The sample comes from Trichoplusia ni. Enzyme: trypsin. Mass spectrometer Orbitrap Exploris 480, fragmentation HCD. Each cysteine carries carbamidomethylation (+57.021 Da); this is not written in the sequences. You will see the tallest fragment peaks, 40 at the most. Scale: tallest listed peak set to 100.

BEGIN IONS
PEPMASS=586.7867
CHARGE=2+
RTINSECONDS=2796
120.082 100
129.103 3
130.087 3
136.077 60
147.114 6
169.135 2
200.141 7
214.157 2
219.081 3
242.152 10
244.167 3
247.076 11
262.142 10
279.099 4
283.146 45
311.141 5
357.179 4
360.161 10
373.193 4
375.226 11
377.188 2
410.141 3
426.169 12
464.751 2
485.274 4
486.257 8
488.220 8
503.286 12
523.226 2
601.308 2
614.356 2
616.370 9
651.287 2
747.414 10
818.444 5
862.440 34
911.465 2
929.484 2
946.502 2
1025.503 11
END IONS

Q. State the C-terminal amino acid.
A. Lysine (K).

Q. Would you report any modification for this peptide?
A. No, none.

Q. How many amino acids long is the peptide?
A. Peptide length = 9 residues.

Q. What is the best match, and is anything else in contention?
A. FYDMIQIDK, 0.99

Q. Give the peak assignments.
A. 120.08 = immonium F, 129.10 = y1-H2O+, 130.09 = y1-NH3+, 136.08 = immonium Y, 147.11 = y1+, 214.16 = int. IQ-CO, 219.08 = int. DM-CO, 242.15 = int. IQ, 247.08 = int. DM, 262.14 = y2+, 279.10 = int. YD, 283.15 = a2+, 311.14 = b2+, 357.18 = int. QID, 360.16 = int. DMI, 373.19 = int. MIQ, 375.23 = y3+, 410.14 = int. YDM, 426.17 = b3+, 485.27 = y4-H2O+, 486.26 = y4-NH3+, 488.22 = int. DMIQ, 503.29 = y4+, 523.23 = int. YDMI, 616.37 = y5+, 747.41 = y6+, 862.44 = y7+, 1025.50 = y8+